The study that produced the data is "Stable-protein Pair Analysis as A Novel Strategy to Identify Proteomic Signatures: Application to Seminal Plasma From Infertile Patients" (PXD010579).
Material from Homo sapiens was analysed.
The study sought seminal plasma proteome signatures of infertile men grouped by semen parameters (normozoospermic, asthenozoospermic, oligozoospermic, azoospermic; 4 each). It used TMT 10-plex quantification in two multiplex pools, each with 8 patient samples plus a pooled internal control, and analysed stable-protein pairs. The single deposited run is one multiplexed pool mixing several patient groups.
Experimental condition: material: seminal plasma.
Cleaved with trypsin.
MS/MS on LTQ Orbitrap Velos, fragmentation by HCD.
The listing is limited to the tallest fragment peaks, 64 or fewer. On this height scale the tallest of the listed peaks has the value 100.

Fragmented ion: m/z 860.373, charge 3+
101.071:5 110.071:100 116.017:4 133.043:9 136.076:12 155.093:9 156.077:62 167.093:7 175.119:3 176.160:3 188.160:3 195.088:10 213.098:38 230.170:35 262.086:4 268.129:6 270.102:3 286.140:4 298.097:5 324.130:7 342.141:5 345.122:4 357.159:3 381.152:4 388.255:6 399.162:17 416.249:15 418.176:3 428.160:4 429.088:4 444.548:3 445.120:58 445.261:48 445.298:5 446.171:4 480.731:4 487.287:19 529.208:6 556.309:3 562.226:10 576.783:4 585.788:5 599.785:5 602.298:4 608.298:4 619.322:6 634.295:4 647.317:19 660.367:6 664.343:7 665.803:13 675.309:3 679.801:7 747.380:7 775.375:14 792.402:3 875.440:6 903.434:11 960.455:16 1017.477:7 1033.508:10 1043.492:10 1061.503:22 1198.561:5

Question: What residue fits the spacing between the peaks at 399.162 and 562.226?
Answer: The two peaks differ by 163.064; this matches tyrosine (Y), residue mass 163.063.

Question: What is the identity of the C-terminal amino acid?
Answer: It is histidine (H).

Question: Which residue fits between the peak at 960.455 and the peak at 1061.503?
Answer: gap=101.048; residue=threonine (T); residue mass=101.048

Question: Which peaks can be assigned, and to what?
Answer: 101.071 is immonium Q; 110.071 is immonium H; 133.043 is immonium C(cam); 136.076 is immonium Y; 156.077 is y1; 195.088 is y2-18; 213.098 is y2; 230.170 is whole tag; 262.086 is internal TC[+57.0215]; 268.129 is internal PST-18; 270.102 is internal HC[+57.0215]-28; 286.140 is internal PST; 298.097 is internal HC[+57.0215]; 324.130 is y3-18; 342.141 is y3; 345.122 is internal C[+57.0215]PS; 381.152 is y4-18; 388.255 is a1; 399.162 is y4; 416.249 is b1; 446.171 is internal C[+57.0215]PST; 487.287 is b2; 562.226 is y5; 599.785 is b8(2+); 619.322 is a3; 647.317 is b3; 675.309 is y6; 679.801 is b9(2+); 747.380 is a4; 775.375 is b4; 875.440 is a5; 903.434 is b5; 960.455 is b6; 1033.508 is a7; 1043.492 is b7-18; 1061.503 is b7; 1198.561 is b8

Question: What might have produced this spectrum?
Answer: [+229.1629]-WAC[+57.0215]QQGTHC[+57.0215]PSTC[+57.0215]TLYGEGH [near certain]

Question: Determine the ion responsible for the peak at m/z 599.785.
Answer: Assignment for m/z 599.785: b8(2+), i.e. the first 8 residues (WACQQGTH), charge 2+.

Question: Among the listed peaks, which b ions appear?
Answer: b1, b2, b3, b4, b5, b6, b7, b8 and b9.